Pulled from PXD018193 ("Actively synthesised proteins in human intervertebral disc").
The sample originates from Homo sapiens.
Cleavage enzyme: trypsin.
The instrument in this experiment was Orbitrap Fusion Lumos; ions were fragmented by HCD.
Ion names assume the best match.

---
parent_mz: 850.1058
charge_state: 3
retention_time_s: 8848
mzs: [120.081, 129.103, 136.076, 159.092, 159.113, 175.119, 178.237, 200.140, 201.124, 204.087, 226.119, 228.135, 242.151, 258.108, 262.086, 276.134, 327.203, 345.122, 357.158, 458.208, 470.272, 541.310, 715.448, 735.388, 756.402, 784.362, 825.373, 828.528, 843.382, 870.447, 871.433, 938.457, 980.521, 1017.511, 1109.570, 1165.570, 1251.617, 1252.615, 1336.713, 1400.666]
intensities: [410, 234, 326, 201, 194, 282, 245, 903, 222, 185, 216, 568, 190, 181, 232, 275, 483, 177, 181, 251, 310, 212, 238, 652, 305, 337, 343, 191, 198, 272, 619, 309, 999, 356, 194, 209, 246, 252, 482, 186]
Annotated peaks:
- 175.12: y1+
- 980.52: y8+
- 1109.57: y9+
- 843.38: b8+
- 825.37: b8-H2O+
- 938.46: b9-H2O+
- 129.10: a1+
- 120.08: F immonium
- 136.08: Y immonium
Proposed sequence: [Carbamidomethyl]-VPGDQTSTIIQELEPGVEYFIR
Estimated confidence: 0.30
Precursor neutral mass: 2547.296 Da